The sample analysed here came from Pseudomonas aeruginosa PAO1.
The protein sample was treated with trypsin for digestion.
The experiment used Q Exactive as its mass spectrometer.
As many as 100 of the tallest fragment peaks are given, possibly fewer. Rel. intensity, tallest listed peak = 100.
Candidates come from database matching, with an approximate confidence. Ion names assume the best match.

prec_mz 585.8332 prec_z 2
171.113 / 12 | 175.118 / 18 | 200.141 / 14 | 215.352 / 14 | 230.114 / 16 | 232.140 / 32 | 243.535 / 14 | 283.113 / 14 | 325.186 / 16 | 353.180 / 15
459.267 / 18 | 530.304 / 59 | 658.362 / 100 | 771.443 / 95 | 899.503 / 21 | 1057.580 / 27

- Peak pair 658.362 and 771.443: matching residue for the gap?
  The difference is 113.081, which corresponds to leucine or isoleucine (L/I), residue mass 113.084.

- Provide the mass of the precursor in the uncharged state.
  1169.652 Da, the result of (m/z minus 1.00728) times 2.

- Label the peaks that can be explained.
  175.118	y(1)
232.140	y(2)
459.267	y(4)
530.304	y(5)
658.362	y(6)
771.443	y(7)
899.503	y(8)
1057.580	y(10)
171.113	b(2)
230.114	internal TQ

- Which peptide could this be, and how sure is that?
  LGTQLQAQVGR
Estimated confidence: 99%

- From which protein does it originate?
  Methyl-accepting chemotaxis protein McpK (mcpK, Q9HUB1), residues 634 to 644.

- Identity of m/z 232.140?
  That's y(2) at m/z 232.140, in other words the last 2 residues (GR), charge 1+.